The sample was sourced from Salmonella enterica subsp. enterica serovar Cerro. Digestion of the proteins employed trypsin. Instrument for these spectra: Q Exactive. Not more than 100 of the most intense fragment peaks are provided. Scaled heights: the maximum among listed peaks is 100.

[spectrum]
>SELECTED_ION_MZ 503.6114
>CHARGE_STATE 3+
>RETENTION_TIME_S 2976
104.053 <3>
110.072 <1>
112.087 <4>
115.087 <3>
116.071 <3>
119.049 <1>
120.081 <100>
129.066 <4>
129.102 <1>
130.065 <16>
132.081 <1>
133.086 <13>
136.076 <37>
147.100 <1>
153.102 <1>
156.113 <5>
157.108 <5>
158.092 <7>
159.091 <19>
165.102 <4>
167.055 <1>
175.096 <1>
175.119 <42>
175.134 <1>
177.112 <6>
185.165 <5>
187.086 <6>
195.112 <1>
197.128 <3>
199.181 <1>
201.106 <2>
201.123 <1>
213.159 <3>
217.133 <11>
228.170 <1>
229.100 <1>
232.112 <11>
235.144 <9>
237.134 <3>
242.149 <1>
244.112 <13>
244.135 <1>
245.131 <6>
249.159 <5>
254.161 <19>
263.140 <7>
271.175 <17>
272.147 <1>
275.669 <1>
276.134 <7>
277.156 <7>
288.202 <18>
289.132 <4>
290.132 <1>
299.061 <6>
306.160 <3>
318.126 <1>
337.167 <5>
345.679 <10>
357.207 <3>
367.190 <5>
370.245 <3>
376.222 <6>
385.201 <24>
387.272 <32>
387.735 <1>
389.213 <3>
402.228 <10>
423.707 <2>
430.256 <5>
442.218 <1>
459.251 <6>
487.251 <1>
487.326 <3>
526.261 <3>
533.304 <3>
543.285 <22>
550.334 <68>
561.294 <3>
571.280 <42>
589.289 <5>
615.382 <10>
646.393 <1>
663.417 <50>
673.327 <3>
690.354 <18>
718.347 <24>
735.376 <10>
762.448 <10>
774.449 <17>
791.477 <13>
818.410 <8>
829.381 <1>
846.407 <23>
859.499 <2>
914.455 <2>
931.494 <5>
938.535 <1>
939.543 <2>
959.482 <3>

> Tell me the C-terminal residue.
R (arginine).

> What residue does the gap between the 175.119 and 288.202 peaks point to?
Spacing 113.083 -> leucine or isoleucine (L/I), residue mass 113.084.

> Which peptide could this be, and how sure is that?
RPMWFQLYVLR, probability 99%

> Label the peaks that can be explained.
104.053 is Imm-M, 112.087 is Imm-R-17, 120.081 is Imm-F, 136.076 is Imm-Y, 157.108 is y1-18, 158.092 is y1-17, 159.091 is Imm-W, 175.119 is y1, 185.165 is internal VL-28, 201.106 is internal PM-28, 213.159 is internal VL, 229.100 is internal PM, 235.144 is internal YV-28, 237.134 is b2-17, 242.149 is internal QL, 249.159 is internal LY-28, 254.161 is b2, 263.140 is internal YV, 271.175 is y2-17, 275.669 is y4^2+, 276.134 is internal FQ, 277.156 is internal LY, 288.202 is y2, 290.132 is internal MW-28, 318.126 is internal MW, 357.207 is a3, 367.190 is b3-18, 370.245 is y3-17, 376.222 is internal LYV, 385.201 is b3, 387.272 is y3, 423.707 is b6^2+, 533.304 is y4-17, 543.285 is a4, 550.334 is y4, 571.280 is b4, 646.393 is y5-17, 663.417 is y5, 690.354 is a5, 718.347 is b5, 774.449 is y6-17, 791.477 is y6, 818.410 is a6, 829.381 is b6-17, 846.407 is b6, 931.494 is a7, 938.535 is y7, 939.543 is y7 13C, 959.482 is b7